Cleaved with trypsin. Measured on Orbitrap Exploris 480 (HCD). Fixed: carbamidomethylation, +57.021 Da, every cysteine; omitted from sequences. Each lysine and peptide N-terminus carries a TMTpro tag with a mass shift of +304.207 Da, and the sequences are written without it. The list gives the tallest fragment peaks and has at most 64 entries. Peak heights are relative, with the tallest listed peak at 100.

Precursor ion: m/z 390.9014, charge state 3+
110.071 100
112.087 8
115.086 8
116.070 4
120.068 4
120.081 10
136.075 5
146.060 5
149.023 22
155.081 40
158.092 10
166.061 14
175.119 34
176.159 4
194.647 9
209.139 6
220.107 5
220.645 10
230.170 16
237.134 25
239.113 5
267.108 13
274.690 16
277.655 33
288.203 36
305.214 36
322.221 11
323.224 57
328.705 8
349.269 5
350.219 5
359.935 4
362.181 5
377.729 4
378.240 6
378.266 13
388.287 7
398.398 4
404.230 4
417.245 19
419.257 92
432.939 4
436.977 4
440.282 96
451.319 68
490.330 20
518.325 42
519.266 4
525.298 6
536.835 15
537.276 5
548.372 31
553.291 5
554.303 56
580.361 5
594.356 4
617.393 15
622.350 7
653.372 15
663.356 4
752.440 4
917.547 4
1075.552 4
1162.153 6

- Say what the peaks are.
  - y1, 175.12
- y2, 288.20
- y3, 417.25
- y4, 554.30
- y4++, 277.66
- y5, 653.37
- y6, 752.44
- b1, 419.26
- b2, 518.33
- b3, 617.39
- b4++, 377.73
- y1-NH3, 158.09
- y4-NH3, 537.28
- a2, 490.33
- int. VH-CO, 209.14
- int. VH, 237.13
- int. HE-CO, 239.11
- int. HE, 267.11
- imm H, 110.07
- imm R-NH3, 112.09
- cleaved tag, 305.21

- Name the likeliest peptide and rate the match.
  - NVVHELR | near certain

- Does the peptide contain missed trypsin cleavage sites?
  It has none.

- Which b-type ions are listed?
  b1, b2, b3 and b4.